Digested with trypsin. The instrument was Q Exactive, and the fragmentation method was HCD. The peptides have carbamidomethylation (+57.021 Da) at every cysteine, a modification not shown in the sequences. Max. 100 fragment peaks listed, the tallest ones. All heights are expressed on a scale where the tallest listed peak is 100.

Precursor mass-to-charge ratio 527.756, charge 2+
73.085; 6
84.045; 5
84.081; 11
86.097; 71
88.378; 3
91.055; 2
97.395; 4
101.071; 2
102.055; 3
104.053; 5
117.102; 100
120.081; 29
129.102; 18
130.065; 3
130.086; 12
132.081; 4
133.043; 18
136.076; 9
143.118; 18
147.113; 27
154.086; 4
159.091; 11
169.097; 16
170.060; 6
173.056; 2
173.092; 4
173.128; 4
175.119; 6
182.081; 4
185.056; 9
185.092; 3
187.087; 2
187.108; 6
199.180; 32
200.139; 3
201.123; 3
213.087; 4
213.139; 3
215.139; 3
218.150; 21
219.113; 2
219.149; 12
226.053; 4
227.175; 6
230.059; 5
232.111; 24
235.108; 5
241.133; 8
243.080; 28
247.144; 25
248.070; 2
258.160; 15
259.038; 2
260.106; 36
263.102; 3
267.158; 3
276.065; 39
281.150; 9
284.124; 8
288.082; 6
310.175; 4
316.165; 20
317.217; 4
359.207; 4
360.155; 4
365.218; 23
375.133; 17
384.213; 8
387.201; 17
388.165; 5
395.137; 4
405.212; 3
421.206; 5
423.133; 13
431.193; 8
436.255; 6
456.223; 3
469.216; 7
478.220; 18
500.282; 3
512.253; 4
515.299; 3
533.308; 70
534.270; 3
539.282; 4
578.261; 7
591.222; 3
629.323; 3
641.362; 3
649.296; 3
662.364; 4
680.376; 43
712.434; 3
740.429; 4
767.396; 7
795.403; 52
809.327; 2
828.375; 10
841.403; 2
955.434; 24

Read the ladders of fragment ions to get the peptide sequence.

The neutral mass calculated from the precursor m/z 527.756 and charge 2+ is 1053.497 Da.

y series | from C-terminus | start H2O + H+ (19.018):
y1 147.113: +128.095 = K
y2 218.150: +71.037 = A
y3 365.218: +147.068 = F
y4 436.255: +71.037 = A
y5 533.308: +97.053 = P
y6 680.376: +147.068 = F
y7 795.403: +115.027 = D
y8 955.434: +160.031 = C(+57.02)
Going from the last y ion to the whole peptide (MH+): 99.07 = V

Start at 1.007 (a proton) and follow the b series from the N-terminus:
b2 260.106: +259.099 = a gap consistent with C(+57.02) + V, or M + Q
b3 375.133: +115.027 = D

The matching sequence is VCDFPAFAK, which has a calculated mass of 1053.495 Da.

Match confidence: almost certain, 99%
Marked peaks:
mz,ion
147.113,y1+
218.150,y2+
365.218,y3+
436.255,y4+
533.308,y5+
267.158,y5++
680.376,y6+
795.403,y7+
955.434,y8+
478.220,y8++
260.106,b2+
375.133,b3+
129.102,y1-H2O+
130.086,y1-NH3+
200.139,y2-H2O+
201.123,y2-NH3+
469.216,y8-H2O++
232.111,a2+
316.165,internal FPA
360.155,internal DFP
387.201,internal PAFA
423.133,internal CDF
431.193,internal DFPA
84.081,imm. K-NH3
120.081,imm. F
133.043,imm. C(cam)